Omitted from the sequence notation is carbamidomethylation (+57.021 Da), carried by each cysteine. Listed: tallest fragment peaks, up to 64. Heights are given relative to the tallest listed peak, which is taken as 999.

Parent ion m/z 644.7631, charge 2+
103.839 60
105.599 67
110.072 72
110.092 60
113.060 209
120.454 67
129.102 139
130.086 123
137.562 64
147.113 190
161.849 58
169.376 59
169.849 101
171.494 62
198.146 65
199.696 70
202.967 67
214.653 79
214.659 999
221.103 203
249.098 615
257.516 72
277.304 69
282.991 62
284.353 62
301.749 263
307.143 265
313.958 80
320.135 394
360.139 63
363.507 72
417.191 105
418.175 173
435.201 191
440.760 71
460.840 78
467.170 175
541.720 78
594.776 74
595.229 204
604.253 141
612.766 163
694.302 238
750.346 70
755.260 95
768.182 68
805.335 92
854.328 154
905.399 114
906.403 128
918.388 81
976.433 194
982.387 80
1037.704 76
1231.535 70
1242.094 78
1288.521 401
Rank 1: [Gln->pyro-Glu]-QHAM[Oxidation]QCVQCK, 0.99
Precursor mass error: -3.3 ppm
Matched intensity: 56%
Cleavages seen: 8 of 9
Interpreted peaks:
mz,ion
110.072,imm(H)
129.102,y1-H2O
130.086,y1-NH3
147.113,y1
221.103,a2
249.098,b2
307.143,y2
320.135,b3
417.191,y3-H2O
418.175,y3-NH3
435.201,y3
467.170,b4
595.229,b5
612.766,precursor-CH4SO++
694.302,y5
755.260,b6
805.335,y6-NH3
854.328,b7
905.399,y7-CH4SO
906.403,y7-CH4SO iso1
918.388,b8-CH4SO
976.433,y8-CH4SO
982.387,b8
1288.521,precursor

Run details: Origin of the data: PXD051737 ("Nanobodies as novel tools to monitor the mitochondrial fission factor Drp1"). Organism of origin: Homo sapiens. The sample: strain: U2OS; material: cell lysate pull-down (bound fraction); extract: nanotrap immunoprecipitation. The sample was digested using trypsin. Run on Q Exactive HF. Fragments with a clear isotope pattern were recalculated as singly charged ions.